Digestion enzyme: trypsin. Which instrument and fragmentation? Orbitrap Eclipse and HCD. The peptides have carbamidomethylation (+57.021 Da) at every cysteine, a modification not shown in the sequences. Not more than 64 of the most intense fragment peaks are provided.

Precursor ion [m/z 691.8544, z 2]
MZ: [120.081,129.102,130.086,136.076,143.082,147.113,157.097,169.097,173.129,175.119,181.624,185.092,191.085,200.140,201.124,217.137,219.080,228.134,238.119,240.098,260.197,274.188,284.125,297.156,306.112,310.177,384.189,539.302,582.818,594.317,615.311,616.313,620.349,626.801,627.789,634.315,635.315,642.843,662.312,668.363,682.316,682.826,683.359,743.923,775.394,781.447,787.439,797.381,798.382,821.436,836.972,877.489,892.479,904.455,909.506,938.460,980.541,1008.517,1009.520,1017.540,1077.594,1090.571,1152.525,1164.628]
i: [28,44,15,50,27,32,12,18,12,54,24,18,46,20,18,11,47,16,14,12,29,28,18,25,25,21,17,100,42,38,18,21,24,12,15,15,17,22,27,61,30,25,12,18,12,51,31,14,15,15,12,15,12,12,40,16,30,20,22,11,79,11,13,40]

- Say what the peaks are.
  147.113 -> y1 +K | 310.177 -> y2 +Y | 668.363 -> y6 | 781.447 -> y7 +L | 909.506 -> y8 +Q | 980.541 -> y9 +A | 1077.594 -> y10 +P | 539.302 -> y10 2+ | 1164.628 -> y11 +S | 582.818 -> y11 2+ | 219.080 -> b2 +SM | 306.112 -> b3 +S | 129.102 -> y1-H2O | 130.086 -> y1-NH3 | 594.317 -> y5-NH3 | 892.479 -> y8-NH3 | 191.085 -> a2 | 157.097 -> internal-SP-CO | 169.097 -> internal-PA | 185.092 -> internal-SP | 297.156 -> internal-PAQ | 384.189 -> internal-SPAQ | 136.076 -> imm. Y

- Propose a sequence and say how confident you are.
  1. SMSPAQLGSTIYK [0.99]

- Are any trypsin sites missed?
  There are none.

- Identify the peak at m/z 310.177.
  The peak at m/z 310.177 belongs to y2, i.e. the last 2 residues (YK), charge 1+.